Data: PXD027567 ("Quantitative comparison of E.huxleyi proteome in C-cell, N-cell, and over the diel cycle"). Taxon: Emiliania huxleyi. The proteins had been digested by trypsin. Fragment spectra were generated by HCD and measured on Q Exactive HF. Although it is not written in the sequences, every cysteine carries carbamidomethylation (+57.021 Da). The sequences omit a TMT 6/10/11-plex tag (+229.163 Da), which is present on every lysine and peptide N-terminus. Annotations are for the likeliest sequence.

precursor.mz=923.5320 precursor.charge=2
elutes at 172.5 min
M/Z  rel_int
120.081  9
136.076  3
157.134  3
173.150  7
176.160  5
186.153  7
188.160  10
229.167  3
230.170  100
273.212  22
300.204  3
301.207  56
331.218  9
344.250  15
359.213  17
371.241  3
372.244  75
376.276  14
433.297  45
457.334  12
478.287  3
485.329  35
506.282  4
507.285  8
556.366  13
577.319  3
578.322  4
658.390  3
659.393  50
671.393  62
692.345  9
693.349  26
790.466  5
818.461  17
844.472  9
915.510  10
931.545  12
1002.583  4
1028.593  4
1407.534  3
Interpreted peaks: 376.276 -> y1; 433.297 -> y2; 659.393 -> y4; 844.472 -> y6; 915.510 -> y7; 1028.593 -> y8; 301.207 -> b1; 372.244 -> b2; 485.329 -> b3; 556.366 -> b4; 671.393 -> b5; 818.461 -> b6; 931.545 -> b7; 1002.583 -> b8; 506.282 -> y8-NH3^2; 273.212 -> a1; 344.250 -> a2; 457.334 -> a3; 790.466 -> a6; 120.081 -> imm(F); 230.170 -> intact tag
Ranked matches: {"AAIADFIAGQPEGK": "99%"}
Modified residues: only the fixed ones
Elemental formula: C78[13C]8H138N18[15N]2O24
Bond coverage: 11 of 13
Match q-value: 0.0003